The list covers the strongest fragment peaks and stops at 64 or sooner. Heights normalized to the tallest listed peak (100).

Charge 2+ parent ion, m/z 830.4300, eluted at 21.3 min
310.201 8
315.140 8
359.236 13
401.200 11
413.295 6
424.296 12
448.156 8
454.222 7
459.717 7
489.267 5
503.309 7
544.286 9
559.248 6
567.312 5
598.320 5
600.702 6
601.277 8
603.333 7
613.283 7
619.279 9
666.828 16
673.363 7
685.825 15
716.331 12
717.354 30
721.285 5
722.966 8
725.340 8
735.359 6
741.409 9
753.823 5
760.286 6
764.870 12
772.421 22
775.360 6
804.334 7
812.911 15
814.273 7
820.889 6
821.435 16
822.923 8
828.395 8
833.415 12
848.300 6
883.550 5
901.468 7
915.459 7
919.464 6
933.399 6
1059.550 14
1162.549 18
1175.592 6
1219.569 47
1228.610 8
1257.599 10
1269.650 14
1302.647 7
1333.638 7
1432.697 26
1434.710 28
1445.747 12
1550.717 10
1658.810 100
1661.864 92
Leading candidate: LITLGENM[Oxidation]GLENLAR
ID confidence: 99%
Lower-ranked matches: none close
Mods: oxidation on M8
Elemental formula: C70H122N20O24S
Theoretical neutral mass: 1658.8662 Da
Matched intensity: 23%
Backbone bonds with an ion: 7 of 14
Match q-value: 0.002
Precursor neutral mass: 1658.845 Da
Specificity: one end was not made by the enzyme
Order taken from the database: E6-N7, G9-N12, L13-R15
Fragment assignments: 359.236 is y3; 772.421 is y7; 919.464 is y8; 1162.549 is y10; 1219.569 is y11; 666.828 is y12^2+; 717.354 is y13^2+; 741.409 is b7; 601.277 is y11-H2O^2+; 821.435 is prec-H2O^2+; 401.200 is TLGE internal

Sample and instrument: Digestion enzyme: trypsin. Data were collected on timsTOF Pro.